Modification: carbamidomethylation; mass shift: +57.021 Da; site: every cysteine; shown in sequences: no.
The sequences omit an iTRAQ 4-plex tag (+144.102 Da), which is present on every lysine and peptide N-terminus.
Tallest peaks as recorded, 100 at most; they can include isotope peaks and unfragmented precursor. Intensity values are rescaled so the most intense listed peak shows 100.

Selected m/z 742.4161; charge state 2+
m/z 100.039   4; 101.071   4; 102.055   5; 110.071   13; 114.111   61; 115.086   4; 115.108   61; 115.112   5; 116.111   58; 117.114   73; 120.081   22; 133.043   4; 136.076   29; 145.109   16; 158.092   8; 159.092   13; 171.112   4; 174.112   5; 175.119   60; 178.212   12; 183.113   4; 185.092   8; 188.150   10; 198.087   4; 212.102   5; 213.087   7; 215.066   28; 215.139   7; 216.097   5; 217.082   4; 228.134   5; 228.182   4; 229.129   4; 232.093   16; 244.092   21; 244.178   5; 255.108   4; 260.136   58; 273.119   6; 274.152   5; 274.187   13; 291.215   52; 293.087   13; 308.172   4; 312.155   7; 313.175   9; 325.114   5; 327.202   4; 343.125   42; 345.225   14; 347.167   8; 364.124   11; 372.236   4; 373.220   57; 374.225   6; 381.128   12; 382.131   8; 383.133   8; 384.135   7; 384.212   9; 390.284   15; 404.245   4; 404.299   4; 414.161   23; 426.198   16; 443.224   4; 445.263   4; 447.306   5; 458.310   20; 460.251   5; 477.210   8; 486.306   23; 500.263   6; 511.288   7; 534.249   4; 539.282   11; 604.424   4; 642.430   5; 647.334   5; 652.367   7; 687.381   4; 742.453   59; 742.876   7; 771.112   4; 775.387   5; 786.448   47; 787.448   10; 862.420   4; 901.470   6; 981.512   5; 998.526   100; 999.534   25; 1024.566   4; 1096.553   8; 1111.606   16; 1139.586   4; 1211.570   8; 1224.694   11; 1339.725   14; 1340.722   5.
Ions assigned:
175.119	y1
347.167	y3
460.251	y4
687.381	y6
786.448	y7
901.470	y8
998.526	y9
1111.606	y10
1224.694	y11
260.136	b1
373.220	b2
486.306	b3
158.092	y1-NH3
273.119	y2-NH3
443.224	y4-NH3
345.225	a2
458.310	a3
312.155	PDV internal
327.202	VNI internal
426.198	PDVN internal
539.282	PDVNI internal
652.367	PDVNII internal
145.109	cleaved tag
114.111	tag reporter
115.108	tag reporter
115.112	tag reporter
116.111	tag reporter
117.114	tag reporter
374.225	b2+i
787.448	y7+i
999.534	y9+i
Assignment: DLLPDVNIIGN(+0.98)R (confident, 99%)
Cleavages seen: 9 of 11 | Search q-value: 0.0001 | Measured neutral mass: 1482.818 Da | Stretches of unproven order: N7-I8, G10-N11

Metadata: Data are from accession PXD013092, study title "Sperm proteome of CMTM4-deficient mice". The sample was prepared from Mus musculus. Sample details: material: sperm; itraq mix: Cmtm4 knockout and wild type. The sample was digested using trypsin. The mass spectrometer was Q Exactive.